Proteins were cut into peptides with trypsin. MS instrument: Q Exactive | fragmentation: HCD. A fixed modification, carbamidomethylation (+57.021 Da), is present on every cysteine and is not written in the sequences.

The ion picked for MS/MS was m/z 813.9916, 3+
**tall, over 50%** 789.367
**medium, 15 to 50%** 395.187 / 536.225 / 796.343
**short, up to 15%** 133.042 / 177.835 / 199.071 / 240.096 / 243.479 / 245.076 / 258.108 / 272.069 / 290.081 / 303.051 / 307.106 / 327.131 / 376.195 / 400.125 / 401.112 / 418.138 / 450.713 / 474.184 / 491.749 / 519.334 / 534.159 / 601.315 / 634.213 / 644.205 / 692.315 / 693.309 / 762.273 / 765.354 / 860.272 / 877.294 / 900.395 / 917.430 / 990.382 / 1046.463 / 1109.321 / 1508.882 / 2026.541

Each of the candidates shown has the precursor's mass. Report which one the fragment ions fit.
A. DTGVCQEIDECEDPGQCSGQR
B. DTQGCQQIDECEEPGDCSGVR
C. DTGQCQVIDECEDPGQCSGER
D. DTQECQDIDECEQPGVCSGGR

Option D, DTQECQDIDECEQPGVCSGGR. Number of matched b and y ions: 0 for A, 1 for B, 0 for C and 12 for D.

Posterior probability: 99%
Interpreted peaks:
* 789.367 = y8
* 395.187 = y8 2+
* 536.225 = y5
* 290.081 = int(EC)
* 692.315 = y7
* 474.184 = b4
* 245.076 = int(DE)
* 1046.463 = y10
* 418.138 = int(QEC)
* 634.213 = b5
* 990.382 = b8
* 917.430 = y9
* 199.071 = b2-H2O
* 272.069 = int(EC-H2O)
* 376.195 = y4
* 877.294 = b7
* 133.042 = imm C(cam)
* 258.108 = int(QE)
* 900.395 = y9-NH3
* 860.272 = b7-NH3
* 762.273 = b6
* 240.096 = int(QE-H2O)
* 327.131 = b3-H2O